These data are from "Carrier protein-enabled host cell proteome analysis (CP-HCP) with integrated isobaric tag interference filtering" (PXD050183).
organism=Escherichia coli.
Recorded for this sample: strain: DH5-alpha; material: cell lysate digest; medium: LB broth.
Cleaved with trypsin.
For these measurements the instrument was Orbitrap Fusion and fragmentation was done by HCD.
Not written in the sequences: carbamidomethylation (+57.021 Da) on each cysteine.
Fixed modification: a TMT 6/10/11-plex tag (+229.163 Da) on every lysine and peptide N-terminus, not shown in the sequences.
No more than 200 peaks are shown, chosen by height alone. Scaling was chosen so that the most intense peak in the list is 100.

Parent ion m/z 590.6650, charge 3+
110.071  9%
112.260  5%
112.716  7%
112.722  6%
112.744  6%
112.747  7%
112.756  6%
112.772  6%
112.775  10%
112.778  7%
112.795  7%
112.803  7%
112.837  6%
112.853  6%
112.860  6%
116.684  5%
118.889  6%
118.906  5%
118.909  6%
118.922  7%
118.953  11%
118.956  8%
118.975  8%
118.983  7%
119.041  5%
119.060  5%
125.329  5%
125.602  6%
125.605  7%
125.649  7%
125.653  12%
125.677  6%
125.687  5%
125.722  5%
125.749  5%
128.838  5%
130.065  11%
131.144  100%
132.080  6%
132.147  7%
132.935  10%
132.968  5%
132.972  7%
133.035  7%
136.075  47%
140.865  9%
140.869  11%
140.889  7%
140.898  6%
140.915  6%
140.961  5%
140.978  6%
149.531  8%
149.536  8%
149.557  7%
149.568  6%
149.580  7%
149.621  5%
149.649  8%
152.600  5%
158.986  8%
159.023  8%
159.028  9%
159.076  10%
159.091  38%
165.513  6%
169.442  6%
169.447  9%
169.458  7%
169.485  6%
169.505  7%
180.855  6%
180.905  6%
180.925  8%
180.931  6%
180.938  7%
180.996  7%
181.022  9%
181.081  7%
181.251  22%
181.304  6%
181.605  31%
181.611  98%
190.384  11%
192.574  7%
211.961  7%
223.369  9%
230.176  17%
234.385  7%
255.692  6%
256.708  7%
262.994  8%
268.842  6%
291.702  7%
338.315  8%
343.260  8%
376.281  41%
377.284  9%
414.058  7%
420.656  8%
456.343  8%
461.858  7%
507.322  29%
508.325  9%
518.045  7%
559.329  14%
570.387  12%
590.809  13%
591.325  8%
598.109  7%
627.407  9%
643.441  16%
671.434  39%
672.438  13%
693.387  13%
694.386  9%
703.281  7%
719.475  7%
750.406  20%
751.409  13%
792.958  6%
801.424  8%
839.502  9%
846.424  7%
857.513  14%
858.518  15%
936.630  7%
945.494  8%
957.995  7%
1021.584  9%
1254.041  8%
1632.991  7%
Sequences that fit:
#1 LIGGTWYGGEMK	0.99
Modified residues: only the fixed ones; Formula: C76[13C]8H130N16[15N]2O21S; Monoisotopic mass: 1768.9588 Da; Precursor error: +8.1 ppm; Bonds covered: 9 of 11; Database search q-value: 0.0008; Precursor neutral mass: 1768.973 Da; Specificity: one end was not made by the enzyme; Residues the ladder does not order: G9-E10
Identified fragments:
* 131.144 = reporter ion
* 132.147 = reporter ion isotope
* 136.075 = Imm-Y
* 159.091 = Imm-W
* 343.260 = b1
* 376.281 = y1
* 377.284 = y1 isotope
* 456.343 = b2
* 507.322 = y2
* 508.325 = y2 isotope
* 570.387 = b4
* 643.441 = a5
* 671.434 = b5
* 672.438 = b5 isotope
* 693.387 = y4
* 694.386 = y4 isotope
* 750.406 = y5
* 751.409 = y5 isotope
* 839.502 = b6-H2O
* 857.513 = b6
* 858.518 = b6 isotope